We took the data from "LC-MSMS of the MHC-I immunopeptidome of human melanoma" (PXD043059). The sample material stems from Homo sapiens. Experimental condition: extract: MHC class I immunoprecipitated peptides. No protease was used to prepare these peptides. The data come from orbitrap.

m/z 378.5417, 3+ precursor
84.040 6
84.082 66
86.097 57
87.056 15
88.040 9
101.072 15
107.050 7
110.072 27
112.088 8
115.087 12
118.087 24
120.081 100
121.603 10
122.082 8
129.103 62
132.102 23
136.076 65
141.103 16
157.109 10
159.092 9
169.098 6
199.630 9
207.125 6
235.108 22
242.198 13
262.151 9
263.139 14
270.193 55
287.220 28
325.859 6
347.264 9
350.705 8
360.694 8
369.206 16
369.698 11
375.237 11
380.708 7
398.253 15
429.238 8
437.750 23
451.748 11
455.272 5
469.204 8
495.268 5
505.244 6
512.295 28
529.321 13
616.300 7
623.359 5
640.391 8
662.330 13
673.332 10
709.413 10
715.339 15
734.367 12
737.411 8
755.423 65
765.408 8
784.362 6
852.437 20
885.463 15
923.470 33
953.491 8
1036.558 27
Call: RLQGGKDFNV, 99%
Modified residues: none
Share of listed intensity explained: 48%
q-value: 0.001
Species: Homo sapiens
Order not fixed by the main ion series: R1-L2
Peak assignments:
84.040 6 none
84.082 66 immonium K-NH3
86.097 57 immonium L/I
87.056 15 immonium N
88.040 9 immonium D
101.072 15 immonium Q
107.050 7 none
110.072 27 none
112.088 8 immonium R-NH3
115.087 12 none
118.087 24 y1
120.081 100 immonium F
121.603 10 none
122.082 8 none
129.103 62 none
132.102 23 none
136.076 65 none
141.103 16 none
157.109 10 none
159.092 9 none
169.098 6 none
199.630 9 b3 2+
207.125 6 none
235.108 22 none
242.198 13 a2
262.151 9 none
263.139 14 none
270.193 55 b2
287.220 28 none
325.859 6 none
347.264 9 none
350.705 8 none
360.694 8 none
369.206 16 b7-H2O 2+
369.698 11 b7-NH3 2+
375.237 11 none
380.708 7 none
398.253 15 b3
429.238 8 none
437.750 23 none
451.748 11 b8 2+
455.272 5 b4
469.204 8 none
495.268 5 b5-NH3
505.244 6 internal KDFN
512.295 28 b5
529.321 13 none
616.300 7 none
623.359 5 b6-NH3
640.391 8 b6
662.330 13 none
673.332 10 none
709.413 10 none
715.339 15 none
734.367 12 none
737.411 8 b7-H2O
755.423 65 b7
765.408 8 none
784.362 6 none
852.437 20 none
885.463 15 b8-NH3
923.470 33 none
953.491 8 none
1036.558 27 none